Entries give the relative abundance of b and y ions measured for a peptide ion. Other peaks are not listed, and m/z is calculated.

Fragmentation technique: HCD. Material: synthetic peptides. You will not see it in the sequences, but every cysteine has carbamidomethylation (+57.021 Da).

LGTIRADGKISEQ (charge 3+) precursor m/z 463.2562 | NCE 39
147.076:100 y1; 171.113:18 b2; 272.160:2 b3; 276.119:5 y2; 363.151:6 y3; 456.767:12 b9 2+;
476.235:2 y4; 609.328:2 y11 2+; 637.839:11 y12 2+; 661.352:3 y6; 727.410:2 b7; 784.431:3 b8;
847.416:2 y8; 912.526:12 b9

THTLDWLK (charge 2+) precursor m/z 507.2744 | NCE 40
147.113:73 y1; 239.114:100 b2; 260.197:25 y2; 340.162:19 b3; 446.276:18 y3; 456.751:6 y7 2+;
561.303:12 y4; 568.273:22 b5; 674.387:10 y5; 775.435:20 y6

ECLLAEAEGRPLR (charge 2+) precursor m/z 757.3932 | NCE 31
175.119:74 y1; 290.081:78 b2; 385.256:55 y3; 399.733:39 y7 2+; 403.165:69 b3; 499.773:16 y9 2+;
516.249:12 b4; 556.315:13 y10 2+; 587.286:10 b5; 598.378:48 y5; 612.857:27 y11 2+; 692.872:100 y12 2+;
798.458:26 y7; 927.501:18 y8; 998.538:39 y9; 1111.622:20 y10; 1129.531:25 b10; 1224.706:14 y11;
1339.667:32 b12

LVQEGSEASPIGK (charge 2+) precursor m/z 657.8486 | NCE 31
147.113:13 y1; 204.134:54 y2; 213.160:69 b2; 317.218:6 y3; 341.218:43 b3; 394.711:2 y8 2+;
414.271:100 y4; 423.222:2 y9 2+; 470.261:11 b4; 501.303:46 y5; 527.282:3 b5; 551.772:29 y11 2+;
572.340:50 y6; 601.307:8 y12 2+; 614.314:3 b6; 701.383:25 y7; 743.357:3 b7; 788.415:22 y8;
814.394:3 b8; 845.436:95 y9; 901.426:4 b9; 974.479:75 y10; 1102.537:46 y11; 1201.606:5 y12

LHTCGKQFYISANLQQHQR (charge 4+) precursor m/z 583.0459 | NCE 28
175.119:22 y1; 251.150:64 b2; 303.178:17 y2; 413.205:13 b7 2+; 440.236:24 y3; 541.279:35 y9 2+;
544.946:18 y13 3+; 545.277:40 b14 3+; 568.295:73 y4; 597.821:51 y10 2+; 659.995:23 y16 3+; 668.329:20 b11 2+;
679.352:45 y11 2+; 693.678:100 y17 3+; 696.354:38 y5; 697.345:28 b6; 739.364:17 y18 3+; 752.886:49 y12 2+;
816.916:32 y13 2+; 825.404:20 b7

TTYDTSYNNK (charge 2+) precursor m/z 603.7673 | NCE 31
147.113:5 y1; 203.103:59 b2; 261.156:11 y2; 375.199:17 y3; 481.193:5 b4; 502.720:5 y8 2+;
538.262:15 y4; 625.294:25 y5; 726.342:47 y6; 841.369:69 y7; 1004.432:100 y8; 1105.480:6 y9